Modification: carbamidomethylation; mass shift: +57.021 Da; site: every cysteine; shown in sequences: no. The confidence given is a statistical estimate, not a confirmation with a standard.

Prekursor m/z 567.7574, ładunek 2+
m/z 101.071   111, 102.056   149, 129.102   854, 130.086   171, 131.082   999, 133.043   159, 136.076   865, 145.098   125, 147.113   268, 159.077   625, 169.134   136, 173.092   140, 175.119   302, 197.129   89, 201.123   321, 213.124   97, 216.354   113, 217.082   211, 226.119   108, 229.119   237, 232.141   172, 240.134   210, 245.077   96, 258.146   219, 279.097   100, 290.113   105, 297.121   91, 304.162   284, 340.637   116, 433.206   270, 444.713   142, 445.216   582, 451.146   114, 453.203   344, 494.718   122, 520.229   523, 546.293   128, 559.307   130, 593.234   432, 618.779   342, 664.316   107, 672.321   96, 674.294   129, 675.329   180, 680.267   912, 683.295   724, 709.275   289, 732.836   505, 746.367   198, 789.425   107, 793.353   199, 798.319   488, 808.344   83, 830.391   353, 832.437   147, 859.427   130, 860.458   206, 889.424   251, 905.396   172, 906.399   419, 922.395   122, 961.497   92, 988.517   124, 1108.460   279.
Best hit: VECAEIEER (90%)
PTMs: only the fixed ones
Share of listed intensity explained: 16%
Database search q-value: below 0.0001
Peak annotations: 102.06 = immonium E, 133.04 = immonium C(cam), 175.12 = y1+, 201.12 = a2+, 229.12 = b2+, 304.16 = y2+, 433.21 = y3+, 546.29 = y4+, 675.33 = y5+, 746.37 = y6+, 906.40 = y7+

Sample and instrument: The sample material stems from Mus musculus. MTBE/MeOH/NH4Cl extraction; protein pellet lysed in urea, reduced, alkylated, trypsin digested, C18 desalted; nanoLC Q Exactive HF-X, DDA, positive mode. Sample conditions: genotype: wild type; health: healthy. The protein sample was treated with trypsin for digestion. The spectra come from Q Exactive HF-X, and fragmentation was by HCD.